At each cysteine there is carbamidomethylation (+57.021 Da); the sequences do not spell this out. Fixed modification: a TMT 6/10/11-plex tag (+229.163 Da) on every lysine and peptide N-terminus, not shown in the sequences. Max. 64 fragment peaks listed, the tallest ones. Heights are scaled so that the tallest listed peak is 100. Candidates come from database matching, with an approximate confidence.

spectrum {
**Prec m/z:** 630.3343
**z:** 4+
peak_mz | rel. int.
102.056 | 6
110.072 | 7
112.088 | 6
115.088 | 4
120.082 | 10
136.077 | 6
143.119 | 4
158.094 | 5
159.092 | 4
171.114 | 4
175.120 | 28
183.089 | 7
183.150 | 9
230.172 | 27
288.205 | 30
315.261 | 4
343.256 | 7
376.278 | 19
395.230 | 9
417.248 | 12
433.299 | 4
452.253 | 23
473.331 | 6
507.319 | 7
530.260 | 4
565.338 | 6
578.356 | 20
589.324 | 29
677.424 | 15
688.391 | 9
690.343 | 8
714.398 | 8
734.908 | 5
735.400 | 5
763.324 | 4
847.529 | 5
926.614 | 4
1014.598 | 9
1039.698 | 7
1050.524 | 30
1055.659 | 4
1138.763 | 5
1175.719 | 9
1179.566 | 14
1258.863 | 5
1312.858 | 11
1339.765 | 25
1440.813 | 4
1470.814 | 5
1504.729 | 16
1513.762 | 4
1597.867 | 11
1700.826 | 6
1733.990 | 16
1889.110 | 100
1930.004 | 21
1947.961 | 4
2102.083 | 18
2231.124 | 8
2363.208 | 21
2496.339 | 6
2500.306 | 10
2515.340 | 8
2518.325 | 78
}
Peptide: IMDVLGRPIDEAGPIASDELR plus a sodium ion in place of a proton (+21.982 Da), site not determined - low, 40%; else something else - low, 60%
Identified fragments: 175.120 is y1; 288.205 is y2; 417.248 is y3; 1050.524 is y10; 1179.566 is y11; 1504.729 is y14; 1930.004 is y18; 343.256 is b1; 589.324 is b3; 688.391 is b4; 1014.598 is b7; 1339.765 is b10; 734.908 is b11 2+; 2102.083 is b18; 2231.124 is b19; 158.094 is y1-NH3; 1700.826 is y16-NH3; 315.261 is a1; 2518.325 is parent; 102.056 is Imm-E; 112.088 is Imm-R-NH3; 230.172 is intact tag

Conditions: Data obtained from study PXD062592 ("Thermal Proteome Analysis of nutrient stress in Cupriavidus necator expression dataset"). The origin of the sample is Cupriavidus necator H16. Sample details: strain: H16; material: cells. The peptides come from proteins digested with trypsin. Recorded on Q Exactive. The software merged each recognised isotope cluster into one peak at charge 1.